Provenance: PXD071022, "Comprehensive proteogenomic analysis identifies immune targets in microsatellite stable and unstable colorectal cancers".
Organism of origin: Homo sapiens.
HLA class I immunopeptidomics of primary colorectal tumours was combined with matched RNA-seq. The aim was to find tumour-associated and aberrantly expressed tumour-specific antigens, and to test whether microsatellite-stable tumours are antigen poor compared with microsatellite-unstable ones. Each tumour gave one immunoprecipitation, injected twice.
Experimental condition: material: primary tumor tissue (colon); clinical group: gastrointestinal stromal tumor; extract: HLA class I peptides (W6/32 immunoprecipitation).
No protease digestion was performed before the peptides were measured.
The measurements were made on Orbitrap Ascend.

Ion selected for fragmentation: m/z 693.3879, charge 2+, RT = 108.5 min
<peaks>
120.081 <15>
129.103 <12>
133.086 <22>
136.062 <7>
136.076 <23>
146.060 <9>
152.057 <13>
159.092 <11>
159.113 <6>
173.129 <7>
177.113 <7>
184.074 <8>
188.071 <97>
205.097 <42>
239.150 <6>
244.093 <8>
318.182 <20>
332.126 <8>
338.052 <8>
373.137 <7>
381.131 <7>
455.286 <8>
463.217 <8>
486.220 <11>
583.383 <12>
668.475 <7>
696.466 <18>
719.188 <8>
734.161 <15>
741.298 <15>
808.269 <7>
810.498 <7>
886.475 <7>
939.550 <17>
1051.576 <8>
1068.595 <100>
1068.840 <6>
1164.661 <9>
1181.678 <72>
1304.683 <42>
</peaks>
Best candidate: KIVEIINEELW (prob. 99%)
PTMs: none
Molecular formula: C65H104N14O19
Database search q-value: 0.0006
Protein match: Testis-specific Y-encoded-like protein 5 (TSPYL5, Q86VY4)
Location: 364-374
Precursor neutral mass: 1384.761 Da
Labelled peaks: imm(W) (159.092); y1 (205.097); int NE (244.093); y2 (318.182); int NEE (373.137); int IVEI (455.286); int INEE (486.220); b5 (583.383); a6 (668.475); b6 (696.466); b8 (939.550); b9-NH3 (1051.576); b9 (1068.595); b10-NH3 (1164.661); b10 (1181.678)